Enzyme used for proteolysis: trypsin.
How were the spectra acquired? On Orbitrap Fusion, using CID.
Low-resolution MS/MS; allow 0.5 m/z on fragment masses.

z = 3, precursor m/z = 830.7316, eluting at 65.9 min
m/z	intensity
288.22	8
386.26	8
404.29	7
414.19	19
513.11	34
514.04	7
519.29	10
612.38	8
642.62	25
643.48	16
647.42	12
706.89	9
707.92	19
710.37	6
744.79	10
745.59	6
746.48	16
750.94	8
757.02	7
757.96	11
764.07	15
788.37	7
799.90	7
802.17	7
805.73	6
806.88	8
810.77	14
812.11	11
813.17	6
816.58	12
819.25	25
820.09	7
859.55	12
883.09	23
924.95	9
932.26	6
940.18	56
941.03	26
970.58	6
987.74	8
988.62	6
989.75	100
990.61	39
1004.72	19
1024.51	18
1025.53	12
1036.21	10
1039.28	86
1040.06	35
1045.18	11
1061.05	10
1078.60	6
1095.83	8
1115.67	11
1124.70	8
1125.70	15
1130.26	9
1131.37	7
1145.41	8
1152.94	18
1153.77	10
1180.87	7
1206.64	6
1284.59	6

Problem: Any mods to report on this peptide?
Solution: The answer is no.

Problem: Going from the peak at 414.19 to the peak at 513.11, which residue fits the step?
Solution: The spacing of 98.92 matches valine (V), whose residue mass is 99.07.

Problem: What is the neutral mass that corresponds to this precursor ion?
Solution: It comes to 2489.173 Da, via (m/z − 1.00728) × 3.

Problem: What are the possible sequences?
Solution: DAGGLVVDSYTKPYPYMDDDIR
Estimated confidence: 0.99

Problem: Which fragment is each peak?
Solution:
m/z 989.75: y16^2
m/z 1039.28: y17^2
m/z 940.18: y15^2
m/z 513.11: b6
m/z 414.19: b5
m/z 1024.51: y8
m/z 1152.94: y20^2
m/z 764.07: y6
m/z 1025.53: y8 isotope
m/z 706.89: y11^2
m/z 1095.83: y18^2
m/z 612.38: b7
m/z 288.22: y2
m/z 514.04: b6 isotope
m/z 1206.64: b12
m/z 1284.59: y10
m/z 1078.60: b11

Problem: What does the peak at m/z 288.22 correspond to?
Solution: m/z 288.22 is y2: the last 2 residues (IR), charge 1+.

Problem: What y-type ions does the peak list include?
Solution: y2, y6, y8, y10, y11, y15, y16, y17, y18 and y20.